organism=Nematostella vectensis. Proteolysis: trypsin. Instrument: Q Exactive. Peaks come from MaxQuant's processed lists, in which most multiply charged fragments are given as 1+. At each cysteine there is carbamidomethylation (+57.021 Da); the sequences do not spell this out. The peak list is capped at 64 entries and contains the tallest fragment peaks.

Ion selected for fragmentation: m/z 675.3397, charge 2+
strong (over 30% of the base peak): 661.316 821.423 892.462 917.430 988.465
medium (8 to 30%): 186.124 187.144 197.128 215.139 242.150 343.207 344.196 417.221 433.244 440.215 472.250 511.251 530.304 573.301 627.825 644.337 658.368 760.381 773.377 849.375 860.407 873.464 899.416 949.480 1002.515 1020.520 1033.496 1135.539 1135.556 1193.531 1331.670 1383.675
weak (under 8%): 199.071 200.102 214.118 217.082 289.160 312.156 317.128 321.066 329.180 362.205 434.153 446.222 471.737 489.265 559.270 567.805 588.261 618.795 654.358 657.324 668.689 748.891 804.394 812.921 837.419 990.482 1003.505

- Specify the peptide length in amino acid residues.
  Length: 13 residues.

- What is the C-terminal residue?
  Arginine, i.e. R.

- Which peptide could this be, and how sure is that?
    LTFAGSEATEPAR [99%]

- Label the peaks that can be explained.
  y3 343.207, y4 472.250, y5 573.301, y6 644.337, y7 773.377, y8 860.407, y9 917.430, y10 988.465, y11 1135.539, y12^2 618.795, b2 215.139, b3 362.205, b4 433.244, y9-H2O 899.416, y11-H2O^2 559.270, b2-H2O 197.128, b3-H2O 344.196, a2 187.144, internal-SE-H2O 199.071, internal-SE 217.082

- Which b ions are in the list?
  b2, b3 and b4.

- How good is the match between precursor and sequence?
  That is an error of +1.9 ppm, since the calculated m/z is 675.3384.